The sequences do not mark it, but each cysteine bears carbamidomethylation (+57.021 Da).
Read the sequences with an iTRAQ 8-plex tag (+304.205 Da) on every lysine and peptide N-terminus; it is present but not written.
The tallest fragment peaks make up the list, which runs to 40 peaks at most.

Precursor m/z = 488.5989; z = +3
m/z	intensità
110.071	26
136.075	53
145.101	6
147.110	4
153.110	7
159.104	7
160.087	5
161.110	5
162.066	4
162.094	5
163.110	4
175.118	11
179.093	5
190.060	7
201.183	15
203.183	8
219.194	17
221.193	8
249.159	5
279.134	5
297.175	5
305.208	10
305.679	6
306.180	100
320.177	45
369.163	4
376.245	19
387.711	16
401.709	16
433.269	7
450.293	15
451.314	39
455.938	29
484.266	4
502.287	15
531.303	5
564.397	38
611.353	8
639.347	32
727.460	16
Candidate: AGS(+79.97)HYLK
Confidence in the match: secure
Modifications: phosphorylation on S3; Formula: C49[13C]14H103N16[15N]2O19P; Precursor mass error: -3.2 ppm; Intensity explained: 55%; Bonds covered: 5 of 6; Measured neutral mass: 1462.775 Da
Explained peaks:
mz,ion
110.071,immonium H
136.075,immonium Y
305.208,cleaved tag
320.177,b4-H3PO4++
369.163,b4++
376.245,b1+
401.709,b5-H3PO4++
433.269,b2+
451.314,y1+
455.938,prec-H3PO4+++
502.287,b3-H3PO4+
564.397,y2+
639.347,b4-H3PO4+
727.460,y3+

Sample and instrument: The sample comes from Phaeodactylum tricornutum. The sample: material: cells; fraction: fraction 4. Recorded on LTQ Orbitrap Velos.